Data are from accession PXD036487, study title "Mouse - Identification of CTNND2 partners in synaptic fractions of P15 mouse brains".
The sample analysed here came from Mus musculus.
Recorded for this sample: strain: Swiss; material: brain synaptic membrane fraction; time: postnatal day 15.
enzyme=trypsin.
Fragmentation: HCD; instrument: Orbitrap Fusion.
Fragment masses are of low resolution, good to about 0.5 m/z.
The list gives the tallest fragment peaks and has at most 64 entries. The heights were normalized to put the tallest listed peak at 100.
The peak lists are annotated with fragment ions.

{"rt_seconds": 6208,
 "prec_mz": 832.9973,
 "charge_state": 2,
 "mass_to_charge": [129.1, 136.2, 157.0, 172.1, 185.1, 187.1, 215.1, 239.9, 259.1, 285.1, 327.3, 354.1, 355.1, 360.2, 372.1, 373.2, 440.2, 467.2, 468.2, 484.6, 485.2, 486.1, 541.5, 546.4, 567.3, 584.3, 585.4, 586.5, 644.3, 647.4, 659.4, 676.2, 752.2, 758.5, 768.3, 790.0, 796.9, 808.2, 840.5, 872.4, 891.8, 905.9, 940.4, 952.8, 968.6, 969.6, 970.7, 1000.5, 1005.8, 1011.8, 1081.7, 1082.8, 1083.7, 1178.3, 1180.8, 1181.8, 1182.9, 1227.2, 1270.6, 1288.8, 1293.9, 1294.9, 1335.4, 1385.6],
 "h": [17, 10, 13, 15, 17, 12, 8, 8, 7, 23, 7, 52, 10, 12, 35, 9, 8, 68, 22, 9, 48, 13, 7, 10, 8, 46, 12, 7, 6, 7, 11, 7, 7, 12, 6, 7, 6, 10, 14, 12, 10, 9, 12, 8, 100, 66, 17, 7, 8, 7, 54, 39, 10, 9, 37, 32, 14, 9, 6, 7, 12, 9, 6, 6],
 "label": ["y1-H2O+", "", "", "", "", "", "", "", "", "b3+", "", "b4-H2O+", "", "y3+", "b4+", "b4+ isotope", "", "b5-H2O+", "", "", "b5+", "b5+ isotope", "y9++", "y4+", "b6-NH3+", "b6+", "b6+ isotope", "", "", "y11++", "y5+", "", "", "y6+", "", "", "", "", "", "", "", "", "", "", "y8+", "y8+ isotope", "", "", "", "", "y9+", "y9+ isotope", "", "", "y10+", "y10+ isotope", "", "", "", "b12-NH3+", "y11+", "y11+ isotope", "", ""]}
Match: (ac)-AGNSLVLPIVLWGRK, probability 99%
Modifications: acetylation on the N-terminus; Molecular formula: C78H129N21O19; Theoretical neutral mass: 1663.9774 Da; Cleavages seen: 9 of 14; From protein: WD repeat-containing protein 7 (Wdr7, Q920I9); Species: Mus musculus; Order not shown by the fragments: A1-N3, P8-I9, G13-K15